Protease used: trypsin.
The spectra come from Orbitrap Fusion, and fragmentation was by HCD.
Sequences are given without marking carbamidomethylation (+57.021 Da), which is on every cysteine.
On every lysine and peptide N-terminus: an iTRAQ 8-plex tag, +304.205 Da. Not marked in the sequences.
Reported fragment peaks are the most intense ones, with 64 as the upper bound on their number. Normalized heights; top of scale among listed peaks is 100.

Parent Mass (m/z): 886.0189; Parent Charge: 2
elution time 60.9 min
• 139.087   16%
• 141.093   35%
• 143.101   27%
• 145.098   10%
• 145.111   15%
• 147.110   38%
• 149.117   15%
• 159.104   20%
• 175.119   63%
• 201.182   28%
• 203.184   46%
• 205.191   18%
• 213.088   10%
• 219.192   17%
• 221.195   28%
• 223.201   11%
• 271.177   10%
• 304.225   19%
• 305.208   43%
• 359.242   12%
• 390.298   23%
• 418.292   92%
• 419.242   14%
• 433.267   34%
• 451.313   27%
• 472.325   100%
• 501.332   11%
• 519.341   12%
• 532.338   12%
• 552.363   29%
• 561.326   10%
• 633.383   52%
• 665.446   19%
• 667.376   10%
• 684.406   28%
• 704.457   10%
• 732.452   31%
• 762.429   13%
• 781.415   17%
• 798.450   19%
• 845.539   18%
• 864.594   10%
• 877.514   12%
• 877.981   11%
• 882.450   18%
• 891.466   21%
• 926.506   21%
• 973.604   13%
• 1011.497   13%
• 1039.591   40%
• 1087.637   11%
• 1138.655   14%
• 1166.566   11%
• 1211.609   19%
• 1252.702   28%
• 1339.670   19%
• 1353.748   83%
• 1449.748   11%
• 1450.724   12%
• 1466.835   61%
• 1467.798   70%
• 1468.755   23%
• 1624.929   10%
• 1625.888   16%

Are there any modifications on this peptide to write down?
Negative.

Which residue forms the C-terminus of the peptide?
Arginine, symbol R.

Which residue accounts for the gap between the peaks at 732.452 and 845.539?
The two peaks differ by 113.087; this matches leucine or isoleucine (L/I), residue mass 113.084.

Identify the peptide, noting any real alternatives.
ITNVLQNPDLALR
ID confidence: confident

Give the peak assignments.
{"175.119": "y(1)", "359.242": "y(3)", "472.325": "y(4)", "684.406": "y(6)", "798.450": "y(7)", "926.506": "y(8)", "1039.591": "y(9)", "1138.655": "y(10)", "1252.702": "y(11)", "1353.748": "y(12)", "418.292": "b(1)", "519.341": "b(2)", "633.383": "b(3)", "732.452": "b(4)", "845.539": "b(5)", "973.604": "b(6)", "1087.637": "b(7)", "271.177": "y(2)-NH3", "667.376": "y(6)-NH3", "781.415": "y(7)-NH3", "561.326": "y(10)-NH3++", "501.332": "b(2)-H2O", "1466.835": "b(11)-NH3", "390.298": "a(1)", "704.457": "a(4)", "877.514": "prec-NH3++", "213.088": "int. PD"}

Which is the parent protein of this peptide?
Clathrin heavy chain (A0A4X1SSY6), residues 432 to 444 (other genes whose proteins hold it: 2).

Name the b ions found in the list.
b1, b2, b3, b4, b5, b6 and b7.